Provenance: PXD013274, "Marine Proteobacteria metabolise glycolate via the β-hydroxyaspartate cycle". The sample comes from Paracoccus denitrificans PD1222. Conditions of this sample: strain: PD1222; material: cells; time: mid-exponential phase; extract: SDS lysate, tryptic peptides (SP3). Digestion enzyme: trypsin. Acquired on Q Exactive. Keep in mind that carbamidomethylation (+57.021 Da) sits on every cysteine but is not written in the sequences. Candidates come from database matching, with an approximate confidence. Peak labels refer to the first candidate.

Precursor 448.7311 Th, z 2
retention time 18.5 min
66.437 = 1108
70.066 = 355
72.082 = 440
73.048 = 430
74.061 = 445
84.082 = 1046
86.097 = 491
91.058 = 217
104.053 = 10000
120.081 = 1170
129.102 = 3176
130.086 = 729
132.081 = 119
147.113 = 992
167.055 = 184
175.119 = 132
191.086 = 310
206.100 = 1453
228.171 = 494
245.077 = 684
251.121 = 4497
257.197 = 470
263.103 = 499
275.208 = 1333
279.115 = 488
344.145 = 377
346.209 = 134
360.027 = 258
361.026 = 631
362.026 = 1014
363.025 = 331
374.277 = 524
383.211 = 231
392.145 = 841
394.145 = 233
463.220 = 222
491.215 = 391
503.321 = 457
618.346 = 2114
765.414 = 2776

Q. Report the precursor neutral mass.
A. 895.448 Da [(m/z − 1.00728) × 2].

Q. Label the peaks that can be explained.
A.
72.08 immonium V
84.08 immonium K-NH3
104.05 immonium M
120.08 immonium F
129.10 y1-H2O
130.09 y1-NH3
147.11 y1
228.17 int(VK)
245.08 int(DE)
251.12 a2
257.20 y2-H2O
263.10 int(FD)
275.21 y2
279.12 b2
344.15 int(DEV)
374.28 y3
383.21 y6(2+)
392.15 int(FDE)
394.15 b3
491.22 int(FDEV)
503.32 y4
618.35 y5
765.41 y6

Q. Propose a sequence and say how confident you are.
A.
  MFDEVKK, 99%

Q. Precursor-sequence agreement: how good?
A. The calculated m/z is 448.7309, so the error is +0.3 ppm.

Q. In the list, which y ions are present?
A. y1, y2, y3, y4, y5 and y6.

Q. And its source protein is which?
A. Polyribonucleotide nucleotidyltransferase (pnp, A1B5P9), residues 1 to 7.